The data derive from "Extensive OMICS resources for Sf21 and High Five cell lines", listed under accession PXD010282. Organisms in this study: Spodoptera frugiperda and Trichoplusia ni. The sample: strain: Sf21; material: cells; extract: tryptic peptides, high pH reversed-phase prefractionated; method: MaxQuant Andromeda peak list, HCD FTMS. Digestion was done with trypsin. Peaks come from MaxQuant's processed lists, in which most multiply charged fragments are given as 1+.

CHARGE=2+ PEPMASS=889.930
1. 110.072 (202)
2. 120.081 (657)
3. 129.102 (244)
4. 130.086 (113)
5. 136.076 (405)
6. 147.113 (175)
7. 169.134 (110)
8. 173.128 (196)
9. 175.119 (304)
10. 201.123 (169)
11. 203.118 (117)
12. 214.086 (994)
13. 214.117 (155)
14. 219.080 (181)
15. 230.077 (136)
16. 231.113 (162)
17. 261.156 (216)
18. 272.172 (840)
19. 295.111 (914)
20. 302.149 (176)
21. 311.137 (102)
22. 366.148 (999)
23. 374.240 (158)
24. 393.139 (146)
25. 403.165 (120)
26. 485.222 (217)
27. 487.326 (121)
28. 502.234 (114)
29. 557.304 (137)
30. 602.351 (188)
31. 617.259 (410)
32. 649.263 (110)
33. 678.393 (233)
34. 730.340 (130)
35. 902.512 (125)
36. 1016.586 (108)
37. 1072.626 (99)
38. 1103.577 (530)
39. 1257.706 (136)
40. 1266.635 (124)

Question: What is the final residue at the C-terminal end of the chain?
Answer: Lysine, K.

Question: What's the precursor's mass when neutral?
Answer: Neutral mass: 1777.845 Da; formula: (m/z − 1.00728) × 2.

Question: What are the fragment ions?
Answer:
- imm. F, 120.081
- y1-H2O, 129.102
- y1-NH3, 130.086
- imm. Y, 136.076
- y1, 147.113
- M(+15.99)A internal, 219.080
- b2-CH4SO, 231.113
- y2, 261.156
- b2, 295.111
- b3-CH4SO, 302.149
- FY internal, 311.137
- b3, 366.148
- y3, 374.240
- PSSM internal, 403.165
- y4, 487.326
- PSSMV internal, 502.234
- y5, 602.351
- PSSMVD internal, 617.259
- y10, 1103.577
- y11, 1266.635

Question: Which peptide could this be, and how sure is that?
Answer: FM(+15.99)AFYPSSMVDILNK
Probability correct: 0.85
Also possible: FM(+15.99)AFYPSSMVDLLNK, probability 0.15
The sequence fits with Ile and with Leu.

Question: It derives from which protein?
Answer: Protein arginine methyltransferase NDUFAF7 (SFRICE_028539, A0A2H1V8W4, Spodoptera frugiperda), residues 458 to 472; it is shared, with other genes numbering 2.